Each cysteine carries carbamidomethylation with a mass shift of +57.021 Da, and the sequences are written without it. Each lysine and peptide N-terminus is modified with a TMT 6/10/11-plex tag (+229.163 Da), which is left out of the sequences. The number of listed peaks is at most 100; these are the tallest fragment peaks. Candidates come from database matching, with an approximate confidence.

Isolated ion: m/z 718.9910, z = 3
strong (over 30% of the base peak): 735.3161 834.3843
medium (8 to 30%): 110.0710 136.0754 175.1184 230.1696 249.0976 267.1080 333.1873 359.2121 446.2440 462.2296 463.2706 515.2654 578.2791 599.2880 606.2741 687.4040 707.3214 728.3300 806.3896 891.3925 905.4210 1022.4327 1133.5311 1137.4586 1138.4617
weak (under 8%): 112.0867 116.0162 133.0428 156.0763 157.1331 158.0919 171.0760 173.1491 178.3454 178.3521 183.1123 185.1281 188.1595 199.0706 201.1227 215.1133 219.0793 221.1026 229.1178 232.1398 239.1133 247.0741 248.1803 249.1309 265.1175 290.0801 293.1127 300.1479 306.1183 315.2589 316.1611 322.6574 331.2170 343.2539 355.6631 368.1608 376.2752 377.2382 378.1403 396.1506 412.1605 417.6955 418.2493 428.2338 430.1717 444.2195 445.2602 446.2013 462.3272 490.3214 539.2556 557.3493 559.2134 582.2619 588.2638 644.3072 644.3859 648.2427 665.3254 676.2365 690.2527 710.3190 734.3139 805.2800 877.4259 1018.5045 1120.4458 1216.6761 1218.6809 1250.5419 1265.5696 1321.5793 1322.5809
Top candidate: ESCEVALDMYEHETGR
Probability: 99%
Runners-up: none close
Calculated monoisotopic mass: 2153.9561 Da
Error: -2.3 ppm
Bond coverage: 15 of 15
Protein: Deoxyhypusine hydroxylase (DOHH, Q9BU89)
Position in protein: 271-286
Protein's organism: Homo sapiens
Stretches of unproven order: none
Peak annotations:
imm H: 110.0710
imm R-NH3: 112.0867
imm C(cam): 133.0428
imm Y: 136.0754
int. AL-CO: 157.1331
y1-NH3: 158.0919
y1: 175.1184
int. AL: 185.1281
int. EV-CO: 201.1227
y2-NH3: 215.1133
int. DM-CO: 219.0793
int. EV: 229.1178
tag ion: 230.1696
y2: 232.1398
int. EH-CO: 239.1133
int. DM: 247.0741
int. EH-H2O: 249.0976
int. YE-CO: 265.1175
int. EH: 267.1080
int. CE: 290.0801
int. YE: 293.1127
y5++: 300.1479
y3-NH3: 316.1611
a1: 331.2170
y3: 333.1873
y6-H2O++: 355.6631
b1: 359.2121
int. EHE-H2O: 378.1403
int. EHE: 396.1506
int. YEH-H2O: 412.1605
a2: 418.2493
b2-H2O: 428.2338
int. YEH: 430.1717
y4-H2O: 444.2195
y7++: 446.2013
b2: 446.2440
y4: 462.2296
int. YEHE: 559.2134
a3: 578.2791
y5-NH3: 582.2619
b3-H2O: 588.2638
y5: 599.2880
b3: 606.2741
a4: 707.3214
y6-H2O: 710.3190
y6: 728.3300
b4: 735.3161
a5: 806.3896
b5: 834.3843
a6: 877.4259
y7: 891.3925
b6: 905.4210
b7: 1018.5045
y8: 1022.4327
b8: 1133.5311
y9: 1137.4586
y9 iso1: 1138.4617
y10: 1250.5419
y11: 1321.5793
y11 iso1: 1322.5809

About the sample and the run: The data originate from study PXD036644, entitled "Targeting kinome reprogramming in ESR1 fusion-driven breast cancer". Species in the dataset: Homo sapiens and Mus musculus. The study profiles proteome, phosphoproteome and enriched kinome of estrogen receptor-positive breast cancer patient-derived xenograft tumors, including ESR1 fusion-driven models, to find kinase reprogramming that could be targeted. Tumors were compared in multiplexed TMT experiments with deep fractionation and by targeted kinobead assays. Conditions of this sample: material: patient-derived xenograft tumor; clinical group: ER-positive breast cancer; fraction: 04. Protease: trypsin. The instrument was LTQ Orbitrap, and the fragmentation method was HCD.